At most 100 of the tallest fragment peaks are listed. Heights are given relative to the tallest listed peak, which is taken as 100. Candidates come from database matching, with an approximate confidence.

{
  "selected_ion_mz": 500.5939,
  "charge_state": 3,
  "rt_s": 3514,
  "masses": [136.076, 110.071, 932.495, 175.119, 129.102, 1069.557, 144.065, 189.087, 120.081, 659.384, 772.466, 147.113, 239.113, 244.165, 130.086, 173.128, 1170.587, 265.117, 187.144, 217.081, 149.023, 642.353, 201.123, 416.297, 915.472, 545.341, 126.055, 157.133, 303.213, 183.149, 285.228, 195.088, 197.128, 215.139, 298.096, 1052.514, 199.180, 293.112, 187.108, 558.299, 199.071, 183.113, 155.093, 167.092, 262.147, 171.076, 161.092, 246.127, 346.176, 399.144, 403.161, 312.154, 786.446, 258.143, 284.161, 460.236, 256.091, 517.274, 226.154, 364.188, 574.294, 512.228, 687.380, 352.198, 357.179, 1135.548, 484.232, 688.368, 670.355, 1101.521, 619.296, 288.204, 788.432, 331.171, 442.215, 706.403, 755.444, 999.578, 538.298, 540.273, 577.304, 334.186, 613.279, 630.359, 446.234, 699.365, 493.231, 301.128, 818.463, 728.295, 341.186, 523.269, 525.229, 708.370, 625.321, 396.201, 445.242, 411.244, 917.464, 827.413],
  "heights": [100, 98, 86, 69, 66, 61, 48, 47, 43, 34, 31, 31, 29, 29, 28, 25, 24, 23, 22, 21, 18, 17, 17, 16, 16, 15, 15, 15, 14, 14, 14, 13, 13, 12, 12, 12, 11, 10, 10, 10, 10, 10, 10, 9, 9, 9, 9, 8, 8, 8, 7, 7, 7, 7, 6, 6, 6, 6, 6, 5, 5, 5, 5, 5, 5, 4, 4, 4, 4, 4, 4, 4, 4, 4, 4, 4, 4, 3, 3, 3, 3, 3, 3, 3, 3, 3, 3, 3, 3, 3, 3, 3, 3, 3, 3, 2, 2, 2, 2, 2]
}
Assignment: DTLTHC[Carbamidomethyl]INELKR [confident]
Molecular formula: C62H106N20O21S | Intensity explained: 39% | Bonds covered: 9 of 11 | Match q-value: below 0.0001 | Species: Schistosoma mansoni | Measured neutral mass: 1498.760 Da | Order not fixed by the main ion series: D1-T2, L3-T4
Explained peaks:
Imm-H 110.071
y1+ 175.119
a2+ 189.087
b2-H2O+ 199.071
b2+ 217.081
y2+ 303.213
b3-H2O+ 312.154
int LTH-H2O 334.186
int LTH 352.198
int THC[Carbamidomethyl] 399.144
y3+ 416.297
int LTHC[Carbamidomethyl] 512.228
y4+ 545.341
y10++ 642.353
y5+ 659.384
b6+ 728.295
y6-NH3+ 755.444
y6+ 772.466
y7-NH3+ 915.472
y7+ 932.495
y8+ 1069.557

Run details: The sample was prepared from Schistosoma mansoni. Sample conditions: material: male posterior third (back end); time: adult, 45 days after mouse infection; sex: male. Peptides were generated by digestion with trypsin.